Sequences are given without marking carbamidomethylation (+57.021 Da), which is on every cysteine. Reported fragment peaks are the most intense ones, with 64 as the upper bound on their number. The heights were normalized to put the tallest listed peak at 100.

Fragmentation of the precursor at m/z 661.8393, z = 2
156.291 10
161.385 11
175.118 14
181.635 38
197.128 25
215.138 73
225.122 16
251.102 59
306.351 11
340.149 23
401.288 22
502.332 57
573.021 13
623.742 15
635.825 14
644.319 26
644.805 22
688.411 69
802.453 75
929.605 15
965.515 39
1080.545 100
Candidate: ELDYNWTLLR
Conf.: 99%
Competing matches: none
Molecular formula: C61H91N15O18
Calculated monoisotopic mass: 1321.6667 Da
Backbone bonds with an ion: 7 of 9
Protein match: Putative Xaa-Pro aminopeptidase FRA1 (FRA1, Q07825)
Residues: 190-199
Species: Saccharomyces cerevisiae
Precursor neutral mass: 1321.664 Da
Assigned peaks:
y1 175.118
a2 215.138
b2-H2O 225.122
b3-H2O 340.149
y3 401.288
y4 502.332
y5 688.411
y6 802.453
y7 965.515
y8 1080.545

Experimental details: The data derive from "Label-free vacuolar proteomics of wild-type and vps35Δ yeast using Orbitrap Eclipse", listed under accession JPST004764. Source species: Saccharomyces cerevisiae. Experimental condition: strain: BY4741; material: isolated vacuoles; genotype: wild type; time: stationary phase. Proteins were proteolysed with trypsin. Instrument and fragmentation method: Orbitrap Eclipse, HCD.